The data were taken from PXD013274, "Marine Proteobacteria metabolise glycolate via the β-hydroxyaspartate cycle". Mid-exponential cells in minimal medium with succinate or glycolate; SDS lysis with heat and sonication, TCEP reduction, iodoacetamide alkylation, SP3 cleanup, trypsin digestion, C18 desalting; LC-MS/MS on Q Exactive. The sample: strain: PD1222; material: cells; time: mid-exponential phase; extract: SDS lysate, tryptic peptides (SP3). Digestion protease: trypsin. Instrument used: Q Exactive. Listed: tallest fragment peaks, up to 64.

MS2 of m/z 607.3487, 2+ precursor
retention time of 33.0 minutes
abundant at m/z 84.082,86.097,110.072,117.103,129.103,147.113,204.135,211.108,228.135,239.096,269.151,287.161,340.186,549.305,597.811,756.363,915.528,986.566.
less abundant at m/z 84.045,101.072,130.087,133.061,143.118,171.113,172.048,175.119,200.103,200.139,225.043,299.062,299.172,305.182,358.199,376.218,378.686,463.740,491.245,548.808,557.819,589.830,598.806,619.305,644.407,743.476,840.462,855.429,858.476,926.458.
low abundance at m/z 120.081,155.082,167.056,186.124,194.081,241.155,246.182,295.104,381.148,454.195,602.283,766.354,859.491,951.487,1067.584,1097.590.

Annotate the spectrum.
  147.113 y1
  644.407 y5
  743.476 y6
  915.528 y8
  986.566 y9
  557.819 y10²⁺
  228.135 b2
  299.172 b3
  1067.584 b10
  129.103 y1-H2O
  130.087 y1-NH3
  358.199 y3-NH3
  1097.590 y10-NH3
  548.808 y10-H2O²⁺
  549.305 y10-NH3²⁺
  211.108 b2-NH3
  454.195 b5-NH3
  200.139 a2
  200.103 int. QA
  84.045 E-H2O immonium
  84.082 K-NH3 immonium
  86.097 L/I immonium
  101.072 Q immonium

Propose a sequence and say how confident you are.
- VQAGDVLRVEK | 98%

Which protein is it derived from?
Large ribosomal subunit protein bL21 (rplU, A1B9H5), residues 14 to 24.

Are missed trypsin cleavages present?
1 in total, after R8.

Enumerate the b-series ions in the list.
b2, b3 and b10.

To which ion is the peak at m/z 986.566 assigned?
Ion y9 is the peak at m/z 986.566: the last 9 residues (AGDVLRVEK), charge 1+.